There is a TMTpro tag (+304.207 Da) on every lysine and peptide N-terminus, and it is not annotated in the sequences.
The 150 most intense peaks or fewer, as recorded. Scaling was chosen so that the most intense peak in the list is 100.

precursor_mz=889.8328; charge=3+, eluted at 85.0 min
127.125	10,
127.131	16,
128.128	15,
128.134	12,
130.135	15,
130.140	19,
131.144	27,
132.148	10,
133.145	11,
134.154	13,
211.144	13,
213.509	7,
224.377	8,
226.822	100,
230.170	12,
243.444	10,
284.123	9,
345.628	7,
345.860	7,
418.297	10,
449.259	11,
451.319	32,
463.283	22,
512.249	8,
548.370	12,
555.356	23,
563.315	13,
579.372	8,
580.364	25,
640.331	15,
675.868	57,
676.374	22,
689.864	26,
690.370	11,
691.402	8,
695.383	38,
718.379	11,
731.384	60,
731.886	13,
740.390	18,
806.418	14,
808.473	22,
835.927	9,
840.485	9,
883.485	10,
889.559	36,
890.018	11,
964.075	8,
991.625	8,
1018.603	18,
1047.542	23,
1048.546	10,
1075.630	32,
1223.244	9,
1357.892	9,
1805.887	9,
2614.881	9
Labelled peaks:
- 451.319: y1+
- 580.364: y2+
- 695.383: y3+
- 808.473: y4+
- 1018.603: y6+
- 1075.630: y7+
- 418.297: b1+
- 555.356: b2+
- 840.485: b5+
- 449.259: b6++
- 563.315: b8++
- 640.331: b10++
- 689.864: b11++
- 740.390: b12++
- 731.384: b12-H2O++
- 211.144: internal PL
- 127.125: tag reporter
- 127.131: tag reporter
- 128.128: tag reporter
- 128.134: tag reporter
- 130.135: tag reporter
- 130.140: tag reporter
- 131.144: tag reporter
- 132.148: tag reporter
- 133.145: tag reporter
- 134.154: tag reporter
- 690.370: b11++ isotope
- 731.886: b12-H2O++ isotope
Proposed peptide: LHIGDGLDN(-nh3)GVTIGPLIDEK
Assignment confidence: 0.75
Alternative assignments: something else - 0.25
Precursor neutral mass: 2666.477 Da

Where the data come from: Digestion was done with trypsin. The instrument was Orbitrap Fusion Lumos.